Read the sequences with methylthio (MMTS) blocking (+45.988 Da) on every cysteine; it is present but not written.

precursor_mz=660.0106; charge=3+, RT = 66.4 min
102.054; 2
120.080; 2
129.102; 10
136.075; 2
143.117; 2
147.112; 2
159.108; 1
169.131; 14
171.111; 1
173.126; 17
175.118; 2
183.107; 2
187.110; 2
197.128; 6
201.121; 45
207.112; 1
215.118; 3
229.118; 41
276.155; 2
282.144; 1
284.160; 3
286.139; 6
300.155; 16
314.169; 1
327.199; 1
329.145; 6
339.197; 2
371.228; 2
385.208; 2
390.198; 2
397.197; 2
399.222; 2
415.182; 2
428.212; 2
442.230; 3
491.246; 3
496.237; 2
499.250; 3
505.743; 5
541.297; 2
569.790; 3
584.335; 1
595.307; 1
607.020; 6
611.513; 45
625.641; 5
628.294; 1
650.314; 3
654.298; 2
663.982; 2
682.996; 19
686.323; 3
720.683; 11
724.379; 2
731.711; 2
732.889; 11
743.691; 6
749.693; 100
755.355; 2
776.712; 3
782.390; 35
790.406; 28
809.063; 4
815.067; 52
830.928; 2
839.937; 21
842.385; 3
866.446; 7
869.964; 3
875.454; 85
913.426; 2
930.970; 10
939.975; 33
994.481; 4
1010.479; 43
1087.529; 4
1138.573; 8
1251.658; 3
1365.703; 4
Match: no confident match
Neutral mass: 1977.010 Da

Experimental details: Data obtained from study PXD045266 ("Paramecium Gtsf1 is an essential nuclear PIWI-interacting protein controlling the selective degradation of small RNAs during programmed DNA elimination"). Sample species: Paramecium triaurelia. Anti-FLAG M2 agarose IP of whole-cell lysates; on-bead TCEP/MMTS reduction-alkylation and trypsin digestion; nano-LC RP-18 (0-35% ACN, 160 min) on an Orbitrap Elite with data-dependent MS/MS; label-free quantification. Recorded for this sample: strain: 51; material: whole cells; time: about 1.5 h before onset of autogamy; extract: anti-FLAG immunoprecipitation. The digestion used trypsin. The mass spectrometer was LTQ Orbitrap Elite.